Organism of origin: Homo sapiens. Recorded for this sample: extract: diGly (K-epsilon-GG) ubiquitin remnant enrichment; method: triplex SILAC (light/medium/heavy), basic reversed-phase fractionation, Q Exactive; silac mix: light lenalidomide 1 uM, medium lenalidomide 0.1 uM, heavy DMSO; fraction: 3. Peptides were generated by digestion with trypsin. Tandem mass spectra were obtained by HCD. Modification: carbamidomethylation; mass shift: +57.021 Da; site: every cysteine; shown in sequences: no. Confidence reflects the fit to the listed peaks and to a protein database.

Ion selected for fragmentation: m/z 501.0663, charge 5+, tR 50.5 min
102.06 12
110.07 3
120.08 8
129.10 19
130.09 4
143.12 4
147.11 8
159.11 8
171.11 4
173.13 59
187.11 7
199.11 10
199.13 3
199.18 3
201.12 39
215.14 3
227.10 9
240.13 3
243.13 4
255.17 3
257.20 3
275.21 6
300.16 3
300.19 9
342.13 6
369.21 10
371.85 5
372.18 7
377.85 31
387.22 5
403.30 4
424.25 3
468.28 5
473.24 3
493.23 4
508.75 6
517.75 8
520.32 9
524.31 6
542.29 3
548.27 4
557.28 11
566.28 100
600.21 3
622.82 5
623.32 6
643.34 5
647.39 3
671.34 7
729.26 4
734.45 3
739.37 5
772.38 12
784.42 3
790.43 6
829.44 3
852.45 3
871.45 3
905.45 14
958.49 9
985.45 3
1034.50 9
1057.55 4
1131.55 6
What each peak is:
* 147.11 = y1 +K
* 275.21 = y2 +K
* 403.30 = y3 +K
* 790.43 = y6 +EEE
* 905.45 = y7 +D
* 1034.50 = y8 +E
* 517.75 = y8++
* 1131.55 = y9 +P
* 566.28 = y9++
* 377.85 = y9+++
* 622.82 = y10++ +L
* 129.10 = y1-H2O
* 130.09 = y1-NH3
* 257.20 = y2-H2O
* 508.75 = y8-H2O++
* 557.28 = y9-H2O++
* 524.31 = b5-H2O
* 300.19 = int(LVS)
* 342.13 = int(PED)
* 387.22 = int(VSVT)
* 600.21 = int(PEDEE)
* 729.26 = int(PEDEEE)
* 102.06 = Imm-E
* 623.32 = y10++ 13C
Leading candidate: (ac)-TLVSVTKEDLELPEDEEEKKK
Conf.: 90%
Intensity explained: 50% | Bonds covered: 8 of 20 | Observed mass: 2500.295 Da | Order not shown by the fragments: T1-E11